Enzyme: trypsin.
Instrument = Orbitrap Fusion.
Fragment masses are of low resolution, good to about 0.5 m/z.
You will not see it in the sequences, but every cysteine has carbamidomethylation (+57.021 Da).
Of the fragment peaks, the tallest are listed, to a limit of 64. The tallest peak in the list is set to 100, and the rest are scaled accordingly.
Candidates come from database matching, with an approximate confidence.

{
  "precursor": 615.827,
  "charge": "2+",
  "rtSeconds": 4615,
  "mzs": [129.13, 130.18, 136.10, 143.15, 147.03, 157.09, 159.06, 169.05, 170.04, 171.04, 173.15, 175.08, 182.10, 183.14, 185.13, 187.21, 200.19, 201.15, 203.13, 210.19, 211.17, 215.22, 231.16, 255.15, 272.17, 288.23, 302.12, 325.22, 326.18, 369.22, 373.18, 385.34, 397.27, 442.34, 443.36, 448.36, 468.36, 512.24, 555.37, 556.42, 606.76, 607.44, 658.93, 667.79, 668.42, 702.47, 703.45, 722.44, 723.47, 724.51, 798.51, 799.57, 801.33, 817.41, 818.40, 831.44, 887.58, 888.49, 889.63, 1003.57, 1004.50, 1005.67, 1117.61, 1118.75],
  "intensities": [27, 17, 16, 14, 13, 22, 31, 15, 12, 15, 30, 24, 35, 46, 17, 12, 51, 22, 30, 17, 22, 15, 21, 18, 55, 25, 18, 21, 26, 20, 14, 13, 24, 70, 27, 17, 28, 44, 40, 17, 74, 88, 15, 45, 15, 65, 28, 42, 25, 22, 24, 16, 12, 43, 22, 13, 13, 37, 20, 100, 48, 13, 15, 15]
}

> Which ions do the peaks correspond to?
ion	m/z
y1 +R	175.08
y2 +P	272.17
y3 +L	385.34
y4 +G	442.34
y5 +L	555.37
y6 +F	702.47
y7 +D	817.41
y8 +A	888.49
y9 +D	1003.57
y1-H2O	157.09
y2-NH3	255.15
b2-H2O	210.19
b2-NH3	211.17
b3-H2O	325.22
b3-NH3	326.18
b4-NH3	397.27
b5-NH3	512.24
a2	200.19
precursor-H2O 2+	606.76
y4 M+1	443.36
y5 M+1	556.42
y6 M+1	703.45
y7 M+1	818.40
y8 M+1	889.63
y9 M+1	1004.50

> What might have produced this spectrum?
QVDADFLGLPR
Confidence in the match: 99%